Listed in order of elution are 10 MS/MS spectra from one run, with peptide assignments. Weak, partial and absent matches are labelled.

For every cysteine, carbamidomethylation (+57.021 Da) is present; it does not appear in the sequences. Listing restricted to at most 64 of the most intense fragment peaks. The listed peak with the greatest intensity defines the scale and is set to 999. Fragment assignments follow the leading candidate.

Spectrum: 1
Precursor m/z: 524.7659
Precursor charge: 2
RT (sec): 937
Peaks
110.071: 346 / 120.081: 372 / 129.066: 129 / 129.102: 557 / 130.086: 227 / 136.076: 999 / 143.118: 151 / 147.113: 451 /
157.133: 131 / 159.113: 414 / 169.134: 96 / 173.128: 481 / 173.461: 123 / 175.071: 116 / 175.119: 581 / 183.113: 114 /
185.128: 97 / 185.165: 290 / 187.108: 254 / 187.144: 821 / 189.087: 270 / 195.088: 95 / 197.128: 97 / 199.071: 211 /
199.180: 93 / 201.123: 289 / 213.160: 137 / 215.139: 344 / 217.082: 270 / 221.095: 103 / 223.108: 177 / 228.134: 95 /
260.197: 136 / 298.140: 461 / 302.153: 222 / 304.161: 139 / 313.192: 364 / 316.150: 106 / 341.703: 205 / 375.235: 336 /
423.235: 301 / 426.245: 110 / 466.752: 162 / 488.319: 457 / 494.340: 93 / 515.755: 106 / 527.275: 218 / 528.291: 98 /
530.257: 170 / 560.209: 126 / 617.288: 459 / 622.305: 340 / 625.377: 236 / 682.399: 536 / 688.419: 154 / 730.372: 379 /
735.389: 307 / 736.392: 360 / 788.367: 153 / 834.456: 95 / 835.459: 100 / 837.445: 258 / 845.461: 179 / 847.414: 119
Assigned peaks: 175.119 is y1+ +R, 304.161 is y2+ +E, 530.257 is y4+ +PE, 617.288 is y5+ +S, 730.372 is y6+ +I, 217.082 is b2+ +DT, 316.150 is b3+ +V, 199.071 is b2-H2O+, 298.140 is b3-H2O+, 189.087 is a2+
Top candidate: DTVISPEER with an M+3 precursor - firm
Formula: C43H72N12O18
Matched intensity: 19%
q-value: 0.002
Neutral mass: 1047.517 Da (M+3 peak)

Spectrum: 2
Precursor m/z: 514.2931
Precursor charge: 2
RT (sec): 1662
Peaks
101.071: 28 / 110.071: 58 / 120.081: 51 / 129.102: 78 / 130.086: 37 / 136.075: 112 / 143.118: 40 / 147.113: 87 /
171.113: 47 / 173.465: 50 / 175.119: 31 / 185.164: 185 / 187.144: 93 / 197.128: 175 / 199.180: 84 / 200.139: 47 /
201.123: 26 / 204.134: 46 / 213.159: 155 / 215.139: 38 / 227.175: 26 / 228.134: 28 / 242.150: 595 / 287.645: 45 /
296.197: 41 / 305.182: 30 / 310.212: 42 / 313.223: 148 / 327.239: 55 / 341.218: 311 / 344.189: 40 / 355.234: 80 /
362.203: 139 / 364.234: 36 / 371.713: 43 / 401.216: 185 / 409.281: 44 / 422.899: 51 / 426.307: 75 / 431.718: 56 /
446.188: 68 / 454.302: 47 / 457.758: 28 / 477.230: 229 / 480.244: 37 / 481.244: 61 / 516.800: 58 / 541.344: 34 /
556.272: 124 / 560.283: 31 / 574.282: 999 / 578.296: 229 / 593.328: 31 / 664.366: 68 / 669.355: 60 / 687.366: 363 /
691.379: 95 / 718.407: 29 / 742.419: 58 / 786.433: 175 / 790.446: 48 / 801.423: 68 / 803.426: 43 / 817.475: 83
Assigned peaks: 147.113 is y1+ +K, 204.134 is y2+ +G, 305.182 is y3+ +T, 362.203 is y4+ +G, 477.230 is y5+ +N[+0.9840], 574.282 is y6+ +P, 287.645 is y6++, 687.366 is y7+ +L, 344.189 is y7++, 786.433 is y8+ +V, 242.150 is b3+ +GAL, 341.218 is b4+ +V, 454.302 is b5+ +L, 129.102 is y1-H2O+, 130.086 is y1-NH3+, 556.272 is y6-H2O+, 669.355 is y7-H2O+, 101.071 is a2+, 313.223 is a4+, 426.307 is a5+, 185.164 is LV-CO internal, 213.159 is LV internal, 310.212 is VLP internal
Top candidate: GALVLPN[+0.9840]GTGK - firm
Formula: C45H78N12O15
Precursor mass error: +0.7 ppm
Matched intensity: 61%
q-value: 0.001
Neutral mass: 1026.572 Da

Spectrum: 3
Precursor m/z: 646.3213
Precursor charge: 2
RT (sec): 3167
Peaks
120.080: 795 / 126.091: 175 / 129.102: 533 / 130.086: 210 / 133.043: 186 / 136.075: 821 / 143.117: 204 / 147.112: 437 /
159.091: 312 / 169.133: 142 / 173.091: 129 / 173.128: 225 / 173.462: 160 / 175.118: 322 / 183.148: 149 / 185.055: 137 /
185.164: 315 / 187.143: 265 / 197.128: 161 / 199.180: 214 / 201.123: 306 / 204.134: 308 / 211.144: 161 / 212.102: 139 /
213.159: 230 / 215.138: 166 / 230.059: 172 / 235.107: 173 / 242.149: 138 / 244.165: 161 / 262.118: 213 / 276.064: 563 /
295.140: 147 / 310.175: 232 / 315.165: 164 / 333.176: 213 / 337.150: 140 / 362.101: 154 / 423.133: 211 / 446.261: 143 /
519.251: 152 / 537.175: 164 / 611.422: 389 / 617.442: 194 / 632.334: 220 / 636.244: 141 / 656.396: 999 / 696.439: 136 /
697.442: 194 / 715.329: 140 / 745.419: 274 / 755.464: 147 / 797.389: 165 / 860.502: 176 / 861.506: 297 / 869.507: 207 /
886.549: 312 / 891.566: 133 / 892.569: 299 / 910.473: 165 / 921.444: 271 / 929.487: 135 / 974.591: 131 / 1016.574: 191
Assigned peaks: none made
Top candidate: no reliable match
Neutral mass: 1290.628 Da

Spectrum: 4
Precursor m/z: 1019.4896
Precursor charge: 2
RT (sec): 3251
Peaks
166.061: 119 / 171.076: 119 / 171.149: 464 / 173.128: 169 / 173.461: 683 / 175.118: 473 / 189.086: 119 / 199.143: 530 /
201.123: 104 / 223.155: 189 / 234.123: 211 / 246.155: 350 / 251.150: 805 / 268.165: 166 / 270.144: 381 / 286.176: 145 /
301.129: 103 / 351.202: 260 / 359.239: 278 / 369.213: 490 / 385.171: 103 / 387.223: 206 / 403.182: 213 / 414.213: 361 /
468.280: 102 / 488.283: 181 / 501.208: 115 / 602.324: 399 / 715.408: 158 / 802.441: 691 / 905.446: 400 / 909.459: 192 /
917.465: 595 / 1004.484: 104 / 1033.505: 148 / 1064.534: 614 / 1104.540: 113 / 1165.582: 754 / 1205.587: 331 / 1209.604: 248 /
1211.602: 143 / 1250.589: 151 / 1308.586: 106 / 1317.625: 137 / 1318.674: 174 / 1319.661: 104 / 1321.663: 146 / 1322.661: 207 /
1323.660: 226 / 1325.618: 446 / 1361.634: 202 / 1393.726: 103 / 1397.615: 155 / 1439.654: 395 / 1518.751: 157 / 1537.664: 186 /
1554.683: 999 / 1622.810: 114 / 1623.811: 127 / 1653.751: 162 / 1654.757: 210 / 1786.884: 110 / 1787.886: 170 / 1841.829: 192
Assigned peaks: 175.118 is y1+ +R, 905.446 is y8+, 1033.505 is y9+ +Q, 1104.540 is y10+ +A, 1205.587 is y11+ +T, 1318.674 is y12+ +I, 1518.751 is y14+ +EA, 501.208 is b6-H2O+
Top candidate: GGGPSYEAITAQPFGSINDR with an M+1 precursor - good
Formula: C88H133N25O31
Matched intensity: 11%
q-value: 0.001
Neutral mass: 2036.965 Da (M+1 peak)

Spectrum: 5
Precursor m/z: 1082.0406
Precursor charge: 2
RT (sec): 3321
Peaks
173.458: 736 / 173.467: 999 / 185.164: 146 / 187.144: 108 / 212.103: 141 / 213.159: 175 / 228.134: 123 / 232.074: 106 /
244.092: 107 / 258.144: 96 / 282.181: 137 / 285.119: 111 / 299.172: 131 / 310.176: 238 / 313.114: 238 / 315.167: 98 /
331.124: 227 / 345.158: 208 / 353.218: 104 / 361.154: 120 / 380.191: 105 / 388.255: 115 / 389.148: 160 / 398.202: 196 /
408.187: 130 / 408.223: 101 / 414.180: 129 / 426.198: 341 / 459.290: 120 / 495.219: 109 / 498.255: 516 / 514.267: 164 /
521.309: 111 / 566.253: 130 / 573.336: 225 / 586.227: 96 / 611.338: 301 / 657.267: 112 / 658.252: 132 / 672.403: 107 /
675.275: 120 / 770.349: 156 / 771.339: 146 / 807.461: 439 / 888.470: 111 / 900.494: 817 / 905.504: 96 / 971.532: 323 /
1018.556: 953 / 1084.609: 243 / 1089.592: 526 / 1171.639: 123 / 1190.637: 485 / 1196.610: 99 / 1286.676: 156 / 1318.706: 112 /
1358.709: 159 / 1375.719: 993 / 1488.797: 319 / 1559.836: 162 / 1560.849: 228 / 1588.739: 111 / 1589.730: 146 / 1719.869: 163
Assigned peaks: 388.255 is y3+ +LQK, 459.290 is y4+ +A, 573.336 is y5+ +N, 672.403 is y6+ +V, 900.494 is y8+ +PM, 971.532 is y9+ +A, 1084.609 is y10+ +L, 1171.639 is y11+ +S, 1286.676 is y12+ +N[+0.9840], 213.159 is b2+ +IV, 258.144 is y2-NH3+, 282.181 is b3-H2O+, 353.218 is b4-H2O+, 185.164 is a2+, 299.172 is NAL internal, 315.167 is VSAG internal, 345.158 is MVN internal
Top candidate: IVSAGSCTTN[+0.9840]SLAPMVNALQK - good
Formula: C90H155N25O32S2
Precursor mass error: -2.1 ppm
Matched intensity: 22%
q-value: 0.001
Neutral mass: 2162.067 Da

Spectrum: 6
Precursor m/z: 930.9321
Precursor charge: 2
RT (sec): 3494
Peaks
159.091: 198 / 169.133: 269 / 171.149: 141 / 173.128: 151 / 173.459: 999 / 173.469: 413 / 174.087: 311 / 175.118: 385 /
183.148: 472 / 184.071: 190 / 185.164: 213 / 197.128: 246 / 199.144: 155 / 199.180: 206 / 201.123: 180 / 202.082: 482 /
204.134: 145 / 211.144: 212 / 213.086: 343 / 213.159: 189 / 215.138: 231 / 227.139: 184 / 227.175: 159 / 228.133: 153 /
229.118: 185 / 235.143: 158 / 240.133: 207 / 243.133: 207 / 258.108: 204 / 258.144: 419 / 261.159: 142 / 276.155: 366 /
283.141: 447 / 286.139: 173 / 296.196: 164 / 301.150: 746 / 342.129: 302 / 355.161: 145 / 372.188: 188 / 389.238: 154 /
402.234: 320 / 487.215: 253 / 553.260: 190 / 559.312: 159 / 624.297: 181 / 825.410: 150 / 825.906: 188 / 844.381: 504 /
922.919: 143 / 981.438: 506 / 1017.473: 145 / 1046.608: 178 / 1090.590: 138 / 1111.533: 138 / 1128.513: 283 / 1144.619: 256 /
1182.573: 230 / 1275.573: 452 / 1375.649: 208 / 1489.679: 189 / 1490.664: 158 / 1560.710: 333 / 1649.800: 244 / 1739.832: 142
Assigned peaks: none made
Top candidate: unassigned
Neutral mass: 1859.850 Da

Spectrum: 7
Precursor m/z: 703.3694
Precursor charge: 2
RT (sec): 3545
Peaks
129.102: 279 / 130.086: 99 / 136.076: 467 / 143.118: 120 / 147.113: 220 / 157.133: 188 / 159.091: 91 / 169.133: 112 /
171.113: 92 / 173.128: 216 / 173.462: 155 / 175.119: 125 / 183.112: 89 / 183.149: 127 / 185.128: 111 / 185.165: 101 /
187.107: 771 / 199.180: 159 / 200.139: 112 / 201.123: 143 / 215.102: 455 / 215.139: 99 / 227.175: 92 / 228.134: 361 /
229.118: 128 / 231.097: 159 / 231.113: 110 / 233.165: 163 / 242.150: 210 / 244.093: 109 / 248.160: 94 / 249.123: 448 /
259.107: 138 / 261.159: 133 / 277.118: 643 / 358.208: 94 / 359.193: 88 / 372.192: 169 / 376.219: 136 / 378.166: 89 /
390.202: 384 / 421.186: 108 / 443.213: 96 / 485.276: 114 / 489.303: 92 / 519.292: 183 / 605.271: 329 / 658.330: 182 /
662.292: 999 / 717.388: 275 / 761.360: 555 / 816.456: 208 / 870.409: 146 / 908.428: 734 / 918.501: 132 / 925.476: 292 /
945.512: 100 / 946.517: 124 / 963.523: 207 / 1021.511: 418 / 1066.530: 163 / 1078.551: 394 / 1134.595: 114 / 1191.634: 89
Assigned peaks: none made
Top candidate: no confident match
Neutral mass: 1404.724 Da

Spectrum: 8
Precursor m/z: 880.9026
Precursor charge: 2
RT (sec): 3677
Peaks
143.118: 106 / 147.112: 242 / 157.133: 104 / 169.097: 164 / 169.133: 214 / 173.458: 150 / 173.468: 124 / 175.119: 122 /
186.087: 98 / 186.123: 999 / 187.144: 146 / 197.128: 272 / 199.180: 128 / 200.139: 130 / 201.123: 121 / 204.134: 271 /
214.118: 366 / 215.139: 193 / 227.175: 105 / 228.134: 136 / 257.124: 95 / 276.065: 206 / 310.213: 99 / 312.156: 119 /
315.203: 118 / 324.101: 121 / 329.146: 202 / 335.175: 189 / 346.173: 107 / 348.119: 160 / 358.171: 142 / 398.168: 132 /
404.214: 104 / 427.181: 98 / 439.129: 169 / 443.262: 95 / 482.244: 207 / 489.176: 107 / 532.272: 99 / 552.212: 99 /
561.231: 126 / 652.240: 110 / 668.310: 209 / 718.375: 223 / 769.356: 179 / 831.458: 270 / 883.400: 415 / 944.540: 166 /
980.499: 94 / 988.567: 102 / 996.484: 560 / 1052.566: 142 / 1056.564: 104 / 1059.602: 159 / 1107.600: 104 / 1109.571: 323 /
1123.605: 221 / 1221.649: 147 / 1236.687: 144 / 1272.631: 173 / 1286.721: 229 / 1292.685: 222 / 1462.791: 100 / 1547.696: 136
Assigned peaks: none made
Top candidate: no peptide assigned
Neutral mass: 1759.791 Da

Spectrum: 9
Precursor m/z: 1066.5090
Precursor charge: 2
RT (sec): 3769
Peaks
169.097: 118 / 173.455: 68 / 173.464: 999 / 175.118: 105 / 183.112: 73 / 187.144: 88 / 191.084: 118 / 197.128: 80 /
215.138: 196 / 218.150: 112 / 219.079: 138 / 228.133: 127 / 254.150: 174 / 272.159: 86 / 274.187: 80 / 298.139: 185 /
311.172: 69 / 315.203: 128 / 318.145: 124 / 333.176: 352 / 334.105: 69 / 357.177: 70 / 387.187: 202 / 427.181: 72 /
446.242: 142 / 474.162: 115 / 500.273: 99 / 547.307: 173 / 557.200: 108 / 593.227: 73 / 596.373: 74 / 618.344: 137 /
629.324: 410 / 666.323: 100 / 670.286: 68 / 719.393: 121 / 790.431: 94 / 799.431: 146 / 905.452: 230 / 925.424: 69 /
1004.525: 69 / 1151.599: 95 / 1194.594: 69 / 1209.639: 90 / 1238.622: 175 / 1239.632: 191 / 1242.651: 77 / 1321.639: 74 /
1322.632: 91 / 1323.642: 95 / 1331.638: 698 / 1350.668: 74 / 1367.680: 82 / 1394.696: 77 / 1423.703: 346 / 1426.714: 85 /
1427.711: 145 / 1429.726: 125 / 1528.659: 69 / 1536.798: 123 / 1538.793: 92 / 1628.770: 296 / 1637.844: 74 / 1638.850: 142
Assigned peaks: 333.176 is y3+ +GEK, 547.307 is y5+ +TI, 618.344 is y6+ +A, 719.393 is y7+ +T, 790.431 is y8+ +A, 905.452 is y9+ +D, 1004.525 is y10+ +V, 1151.599 is y11+ +F, 1238.622 is y12+ +S, 1423.703 is y14+ +GQ, 1536.798 is y15+ +L, 1637.844 is y16+ +T, 219.079 is b2+ +M[+15.9949]A, 334.105 is b3+ +D, 593.227 is b6+ +GTT, 474.162 is b5-H2O+, 191.084 is a2+, 254.150 is TLG-H2O internal, 272.159 is TLG internal, 387.187 is VDAT internal, 1239.632 is y12+ isotope, 1638.850 is y16+ isotope
Top candidate: M[+15.9949]ADGTTLGQSFVDATATIGEK with an M+3 precursor - firm
Formula: C89H145N23O35S
Matched intensity: 35%
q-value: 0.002
Neutral mass: 2131.003 Da (M+3 peak)

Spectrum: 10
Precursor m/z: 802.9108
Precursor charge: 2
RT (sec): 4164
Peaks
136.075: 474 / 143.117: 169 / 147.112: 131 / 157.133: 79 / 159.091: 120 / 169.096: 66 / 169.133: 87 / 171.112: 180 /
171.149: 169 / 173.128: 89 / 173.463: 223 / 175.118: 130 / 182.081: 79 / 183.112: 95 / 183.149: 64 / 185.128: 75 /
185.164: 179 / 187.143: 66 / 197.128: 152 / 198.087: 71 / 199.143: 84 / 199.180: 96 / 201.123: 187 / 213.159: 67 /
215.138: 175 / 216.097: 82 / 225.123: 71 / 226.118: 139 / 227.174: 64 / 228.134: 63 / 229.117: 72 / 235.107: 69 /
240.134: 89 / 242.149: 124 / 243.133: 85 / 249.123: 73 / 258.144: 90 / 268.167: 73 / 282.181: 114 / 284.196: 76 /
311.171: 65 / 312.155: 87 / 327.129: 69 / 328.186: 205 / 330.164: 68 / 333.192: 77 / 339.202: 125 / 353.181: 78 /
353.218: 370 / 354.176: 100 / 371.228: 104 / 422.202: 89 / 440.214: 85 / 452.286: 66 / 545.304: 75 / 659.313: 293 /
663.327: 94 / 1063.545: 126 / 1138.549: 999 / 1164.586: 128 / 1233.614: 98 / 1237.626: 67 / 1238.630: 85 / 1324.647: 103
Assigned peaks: 147.112 is y1+ +K, 333.192 is y2+ +W, 659.313 is y5+ +PND, 1233.614 is y10+, 243.133 is b2+ +EL, 225.123 is b2-H2O+, 353.181 is b3-H2O+, 440.214 is b4-H2O+, 215.138 is a2+, 159.091 is immonium W
Top candidate: ELQSINFLPNDWK with an M+1 precursor - fair
Neutral mass: 1603.807 Da (M+1 peak)

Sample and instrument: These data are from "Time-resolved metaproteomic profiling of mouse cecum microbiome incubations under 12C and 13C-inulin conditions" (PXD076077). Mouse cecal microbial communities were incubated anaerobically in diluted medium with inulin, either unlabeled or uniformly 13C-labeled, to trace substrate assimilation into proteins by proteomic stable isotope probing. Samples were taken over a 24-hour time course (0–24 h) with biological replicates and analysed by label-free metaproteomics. Protease for the digest: trypsin. Mass spectrometer: Orbitrap Fusion. Fragmentation method: HCD.